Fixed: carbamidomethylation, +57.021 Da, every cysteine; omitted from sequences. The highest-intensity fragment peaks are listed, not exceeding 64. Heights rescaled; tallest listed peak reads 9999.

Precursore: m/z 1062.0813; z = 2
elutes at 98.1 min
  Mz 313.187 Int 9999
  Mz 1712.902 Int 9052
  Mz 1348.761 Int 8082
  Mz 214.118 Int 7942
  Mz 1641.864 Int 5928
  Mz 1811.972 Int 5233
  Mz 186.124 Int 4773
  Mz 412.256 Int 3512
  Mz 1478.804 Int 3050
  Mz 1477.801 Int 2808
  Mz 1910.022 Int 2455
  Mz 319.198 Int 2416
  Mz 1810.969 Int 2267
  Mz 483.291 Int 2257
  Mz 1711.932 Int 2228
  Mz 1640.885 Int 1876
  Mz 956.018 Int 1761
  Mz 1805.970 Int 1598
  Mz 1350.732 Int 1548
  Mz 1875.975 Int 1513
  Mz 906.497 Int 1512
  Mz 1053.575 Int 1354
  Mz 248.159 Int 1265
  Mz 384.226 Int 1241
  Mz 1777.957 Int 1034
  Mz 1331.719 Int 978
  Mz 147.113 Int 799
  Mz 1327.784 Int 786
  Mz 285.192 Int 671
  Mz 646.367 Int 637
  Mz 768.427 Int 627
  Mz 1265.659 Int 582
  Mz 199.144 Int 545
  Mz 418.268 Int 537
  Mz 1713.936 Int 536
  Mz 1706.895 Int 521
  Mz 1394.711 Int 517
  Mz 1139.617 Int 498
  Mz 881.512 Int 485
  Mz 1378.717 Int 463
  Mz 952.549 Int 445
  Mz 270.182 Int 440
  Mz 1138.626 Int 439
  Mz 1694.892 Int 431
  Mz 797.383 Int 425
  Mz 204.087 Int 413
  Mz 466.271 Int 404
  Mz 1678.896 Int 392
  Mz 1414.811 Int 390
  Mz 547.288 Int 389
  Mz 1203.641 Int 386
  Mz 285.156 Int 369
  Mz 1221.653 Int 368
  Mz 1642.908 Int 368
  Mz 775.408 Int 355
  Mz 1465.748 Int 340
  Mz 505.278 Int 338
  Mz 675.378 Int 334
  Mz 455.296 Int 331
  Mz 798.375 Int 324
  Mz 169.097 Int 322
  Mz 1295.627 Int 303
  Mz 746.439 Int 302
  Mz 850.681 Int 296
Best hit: no peptide assigned

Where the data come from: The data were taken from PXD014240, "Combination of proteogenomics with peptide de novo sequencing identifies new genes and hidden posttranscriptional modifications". The sample material stems from Sordaria macrospora. Proteolysis: trypsin.